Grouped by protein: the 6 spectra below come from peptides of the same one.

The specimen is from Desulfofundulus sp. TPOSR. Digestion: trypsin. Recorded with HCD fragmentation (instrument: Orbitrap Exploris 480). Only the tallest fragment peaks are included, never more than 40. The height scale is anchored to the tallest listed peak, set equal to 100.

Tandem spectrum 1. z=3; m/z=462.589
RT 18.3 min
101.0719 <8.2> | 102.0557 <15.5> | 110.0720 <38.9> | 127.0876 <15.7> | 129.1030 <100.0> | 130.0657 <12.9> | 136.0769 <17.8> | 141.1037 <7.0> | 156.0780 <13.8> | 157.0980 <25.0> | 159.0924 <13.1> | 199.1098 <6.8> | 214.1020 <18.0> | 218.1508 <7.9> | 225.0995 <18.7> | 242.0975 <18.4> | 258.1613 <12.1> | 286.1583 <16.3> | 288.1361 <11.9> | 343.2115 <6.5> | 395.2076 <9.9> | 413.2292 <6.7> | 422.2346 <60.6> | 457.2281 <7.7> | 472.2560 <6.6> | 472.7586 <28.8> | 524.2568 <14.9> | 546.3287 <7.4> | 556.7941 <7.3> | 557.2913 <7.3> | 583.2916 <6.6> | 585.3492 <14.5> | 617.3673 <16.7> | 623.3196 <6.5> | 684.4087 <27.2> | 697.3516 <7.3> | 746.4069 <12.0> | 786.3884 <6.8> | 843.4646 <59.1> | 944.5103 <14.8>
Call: GVVWTPEAEAKAK
Probability: 0.99
Ions assigned:
  102.0557 imm E
  129.1030 a2
  157.0980 b2
  159.0924 imm W
  199.1098 internal-TP
  218.1508 y2
  258.1613 internal-VW-CO
  286.1583 internal-VW
  288.1361 internal-WT
  413.2292 y8-H2O 2+
  422.2346 y8 2+
  472.7586 y9 2+
  546.3287 y5
  556.7941 y10-H2O 2+
  557.2913 y10-NH3 2+
  617.3673 y6
  746.4069 y7
  843.4646 y8
  944.5103 y9

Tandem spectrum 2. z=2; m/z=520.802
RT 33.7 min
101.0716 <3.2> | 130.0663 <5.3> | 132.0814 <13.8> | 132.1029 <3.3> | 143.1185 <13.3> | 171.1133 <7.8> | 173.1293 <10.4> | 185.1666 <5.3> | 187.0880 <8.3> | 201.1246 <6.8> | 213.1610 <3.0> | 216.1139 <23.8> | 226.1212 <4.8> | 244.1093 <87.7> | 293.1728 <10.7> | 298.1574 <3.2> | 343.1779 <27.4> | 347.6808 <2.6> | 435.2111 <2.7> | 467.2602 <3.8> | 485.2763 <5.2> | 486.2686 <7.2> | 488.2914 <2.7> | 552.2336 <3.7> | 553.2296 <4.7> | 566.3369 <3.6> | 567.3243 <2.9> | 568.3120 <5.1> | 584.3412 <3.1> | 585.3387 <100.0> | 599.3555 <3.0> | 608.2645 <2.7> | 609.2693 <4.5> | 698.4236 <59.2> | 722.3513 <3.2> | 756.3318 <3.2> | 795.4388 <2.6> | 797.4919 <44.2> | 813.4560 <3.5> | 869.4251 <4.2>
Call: GWVLPVRDV
Probability: 0.99
Ions assigned:
  185.1666 internal-VL-CO
  213.1610 internal-VL
  216.1139 a2
  244.1093 b2
  293.1728 y5 2+
  343.1779 b3
  567.3243 y5-H2O
  568.3120 y5-NH3
  585.3387 y5
  698.4236 y6
  797.4919 y7

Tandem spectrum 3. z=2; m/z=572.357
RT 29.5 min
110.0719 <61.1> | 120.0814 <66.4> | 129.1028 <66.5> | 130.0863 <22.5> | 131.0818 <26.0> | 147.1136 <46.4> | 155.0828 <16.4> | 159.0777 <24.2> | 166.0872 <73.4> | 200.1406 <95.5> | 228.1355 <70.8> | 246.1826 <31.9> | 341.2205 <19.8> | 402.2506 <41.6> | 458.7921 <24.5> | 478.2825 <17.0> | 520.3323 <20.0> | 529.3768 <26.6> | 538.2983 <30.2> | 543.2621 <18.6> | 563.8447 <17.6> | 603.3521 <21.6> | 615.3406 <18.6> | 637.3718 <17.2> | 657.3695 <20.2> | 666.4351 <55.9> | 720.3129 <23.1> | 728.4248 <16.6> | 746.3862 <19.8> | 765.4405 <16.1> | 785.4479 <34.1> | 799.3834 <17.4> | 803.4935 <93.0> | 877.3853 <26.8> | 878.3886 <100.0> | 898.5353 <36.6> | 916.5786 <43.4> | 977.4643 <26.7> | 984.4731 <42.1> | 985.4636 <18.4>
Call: NLIHHIGIVK
Probability: 0.99
Ions assigned:
  110.0719 imm H
  129.1028 y1-H2O
  130.0863 y1-NH3
  147.1136 y1
  200.1406 a2
  228.1355 b2
  246.1826 y2
  341.2205 b3
  402.2506 y7 2+
  458.7921 y8 2+
  478.2825 b4
  529.3768 y5
  563.8447 precursor-NH3 2+
  615.3406 b5
  666.4351 y6
  728.4248 b6
  785.4479 b7
  803.4935 y7
  898.5353 b8
  916.5786 y8

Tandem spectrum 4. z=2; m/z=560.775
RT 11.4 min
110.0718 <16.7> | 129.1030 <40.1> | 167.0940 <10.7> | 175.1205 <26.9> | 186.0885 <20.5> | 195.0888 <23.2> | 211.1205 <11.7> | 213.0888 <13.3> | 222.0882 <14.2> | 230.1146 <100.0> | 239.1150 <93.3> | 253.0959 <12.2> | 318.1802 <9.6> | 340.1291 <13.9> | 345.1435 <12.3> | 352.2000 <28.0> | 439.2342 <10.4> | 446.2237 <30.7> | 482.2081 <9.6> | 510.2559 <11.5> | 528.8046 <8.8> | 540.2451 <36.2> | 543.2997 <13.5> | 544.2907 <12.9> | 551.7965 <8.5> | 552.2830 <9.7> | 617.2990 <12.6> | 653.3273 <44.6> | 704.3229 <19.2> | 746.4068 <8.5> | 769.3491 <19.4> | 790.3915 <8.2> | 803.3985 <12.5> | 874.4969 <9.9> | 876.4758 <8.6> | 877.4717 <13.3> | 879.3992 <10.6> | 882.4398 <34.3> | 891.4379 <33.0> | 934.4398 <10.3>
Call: THLSLSHNPD
Probability: 0.99
Ions assigned:
  110.0718 imm H
  211.1205 a2
  213.0888 y2-H2O
  239.1150 b2
  345.1435 y3
  352.2000 b3
  439.2342 b4
  482.2081 y4
  510.2559 y9 2+
  769.3491 y7
  882.4398 y8

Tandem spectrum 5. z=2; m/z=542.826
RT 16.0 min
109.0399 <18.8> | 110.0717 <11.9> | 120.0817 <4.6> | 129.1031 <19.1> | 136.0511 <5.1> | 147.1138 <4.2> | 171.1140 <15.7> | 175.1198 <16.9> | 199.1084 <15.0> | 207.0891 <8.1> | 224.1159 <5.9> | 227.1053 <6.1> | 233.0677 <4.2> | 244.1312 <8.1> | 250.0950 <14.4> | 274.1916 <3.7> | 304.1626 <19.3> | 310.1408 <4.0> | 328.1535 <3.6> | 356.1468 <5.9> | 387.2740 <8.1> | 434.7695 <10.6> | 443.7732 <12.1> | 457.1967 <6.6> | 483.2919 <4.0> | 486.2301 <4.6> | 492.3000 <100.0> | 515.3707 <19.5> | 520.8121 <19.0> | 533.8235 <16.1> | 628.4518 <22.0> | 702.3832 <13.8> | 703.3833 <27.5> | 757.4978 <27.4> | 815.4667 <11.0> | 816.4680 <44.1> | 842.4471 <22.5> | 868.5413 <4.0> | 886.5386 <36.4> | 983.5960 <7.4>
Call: TPEEIKLVR
Probability: 0.99
Ions assigned:
  171.1140 a2
  175.1198 y1
  199.1084 b2
  227.1053 internal-PE
  274.1916 y2
  310.1408 b3-H2O
  328.1535 b3
  356.1468 internal-PEE
  387.2740 y3
  434.7695 y7-H2O 2+
  443.7732 y7 2+
  457.1967 b4
  483.2919 y8-H2O 2+
  492.3000 y8 2+
  515.3707 y4
  533.8235 precursor-H2O 2+
  628.4518 y5
  757.4978 y6
  868.5413 y7-H2O
  886.5386 y7
  983.5960 y8

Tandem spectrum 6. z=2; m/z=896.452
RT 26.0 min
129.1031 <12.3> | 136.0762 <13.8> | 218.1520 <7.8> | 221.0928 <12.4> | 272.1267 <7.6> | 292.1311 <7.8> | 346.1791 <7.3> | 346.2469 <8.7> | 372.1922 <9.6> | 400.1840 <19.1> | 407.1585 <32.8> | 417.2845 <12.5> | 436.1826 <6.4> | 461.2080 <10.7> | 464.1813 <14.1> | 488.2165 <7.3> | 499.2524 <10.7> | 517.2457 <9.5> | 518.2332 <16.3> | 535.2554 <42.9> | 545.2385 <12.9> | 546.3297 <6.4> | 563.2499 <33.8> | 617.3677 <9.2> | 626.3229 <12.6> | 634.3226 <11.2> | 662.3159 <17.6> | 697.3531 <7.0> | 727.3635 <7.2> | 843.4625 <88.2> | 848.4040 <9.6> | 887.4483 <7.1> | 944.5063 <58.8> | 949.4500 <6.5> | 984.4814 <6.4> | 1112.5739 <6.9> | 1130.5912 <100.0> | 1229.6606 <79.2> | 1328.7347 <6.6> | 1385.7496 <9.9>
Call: YGADGVVWTPEAEAKAK
Probability: 0.99
Ions assigned:
  129.1031 y1-H2O
  136.0762 imm Y
  218.1520 y2
  221.0928 b2
  272.1267 internal-DGV
  292.1311 b3
  346.2469 y3
  407.1585 b4
  417.2845 y4
  436.1826 a5
  464.1813 b5
  535.2554 a6
  545.2385 b6-H2O
  546.3297 y5
  563.2499 b6
  617.3677 y6
  626.3229 internal-PEAEAK
  634.3226 a7
  662.3159 b7
  843.4625 y8
  848.4040 b8
  887.4483 precursor-H2O 2+
  944.5063 y9
  949.4500 b9
  1112.5739 y10-H2O
  1130.5912 y10
  1229.6606 y11
  1328.7347 y12
  1385.7496 y13

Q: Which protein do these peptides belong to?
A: Formate--tetrahydrofolate ligase (fhs, A0A1M6DXT7, Desulfofundulus thermosubterraneus).

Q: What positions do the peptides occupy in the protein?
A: NLIHHIGIVK (388-397), TPEEIKLVR (414-422), YGADGVVWTPEAEAKAK (484-500), GVVWTPEAEAKAK (488-500), THLSLSHNPD (518-527), GWVLPVRDV (534-542).

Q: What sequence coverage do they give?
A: Together they cover 55 out of 586 residues (9%).